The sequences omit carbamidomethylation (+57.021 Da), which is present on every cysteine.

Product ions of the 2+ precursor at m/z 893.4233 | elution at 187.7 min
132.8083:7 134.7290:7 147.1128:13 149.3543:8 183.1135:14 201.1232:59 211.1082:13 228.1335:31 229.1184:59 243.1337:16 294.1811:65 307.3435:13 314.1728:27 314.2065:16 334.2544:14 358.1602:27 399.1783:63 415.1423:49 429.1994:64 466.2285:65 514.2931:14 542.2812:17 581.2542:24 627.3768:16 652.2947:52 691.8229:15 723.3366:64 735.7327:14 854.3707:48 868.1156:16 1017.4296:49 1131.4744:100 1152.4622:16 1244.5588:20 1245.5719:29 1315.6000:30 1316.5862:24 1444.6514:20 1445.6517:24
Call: LN[+0.9840]LEAINYMAADGDFK
Match confidence: high
Elemental formula: C79H120N18O27S; Monoisotopic mass: 1784.8291 Da; Mass error: +1.6 ppm; Bonds covered: 13 of 15; Protein's organism: Homo sapiens; Order not shown by the fragments: L1-N2, G13-D14
Fragment assignments: 147.1128 y1, 201.1232 a2, 211.1082 b2-H2O, 228.1335 int IN, 229.1184 b2, 243.1337 int LE, 294.1811 y2, 314.1728 int LEA, 314.2065 a3, 358.1602 int N[+0.9840]LE, 429.1994 int N[+0.9840]LEA, 466.2285 y4, 542.2812 b5, 581.2542 y5, 652.2947 y6, 723.3366 y7, 854.3707 y8, 1017.4296 y9, 1131.4744 y10, 1244.5588 y11, 1245.5719 y11 13C, 1315.6000 y12, 1444.6514 y13, 1445.6517 y13 13C

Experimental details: The sample was obtained from Homo sapiens. Proteolysis was carried out with trypsin. Fragmentation | HCD.